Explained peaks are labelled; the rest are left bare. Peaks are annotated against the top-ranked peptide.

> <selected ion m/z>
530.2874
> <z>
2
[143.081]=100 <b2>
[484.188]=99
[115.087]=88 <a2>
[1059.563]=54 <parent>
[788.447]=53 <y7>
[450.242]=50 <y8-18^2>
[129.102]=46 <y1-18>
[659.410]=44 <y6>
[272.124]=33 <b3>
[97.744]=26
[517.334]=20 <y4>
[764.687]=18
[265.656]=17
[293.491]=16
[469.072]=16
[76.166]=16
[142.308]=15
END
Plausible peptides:
  AAEEAALKEK: 90%
Modified residues: none
Backbone bonds with an ion: 4 of 9
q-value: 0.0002
Taxon: Flavobacterium johnsoniae
Order not shown by the fragments: L7-K10

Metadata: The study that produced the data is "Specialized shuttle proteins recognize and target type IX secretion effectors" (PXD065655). The analysed material came from Flavobacterium johnsoniae. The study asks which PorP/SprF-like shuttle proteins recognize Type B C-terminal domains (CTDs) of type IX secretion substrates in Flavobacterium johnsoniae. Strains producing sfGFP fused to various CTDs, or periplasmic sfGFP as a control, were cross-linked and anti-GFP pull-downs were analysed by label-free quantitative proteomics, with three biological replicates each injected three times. Conditions of this sample: strain: CJ1827 (streptomycin-resistant derivative of ATCC 17061); material: cell lysate; medium: Casitone Yeast Extract (CYE); extract: anti-GFP co-immunoprecipitation after DSSO cross-linking. Proteins were proteolysed with trypsin. Acquisition instrument: Q Exactive Plus. Charge deconvolution was applied to those fragments whose charge was readable.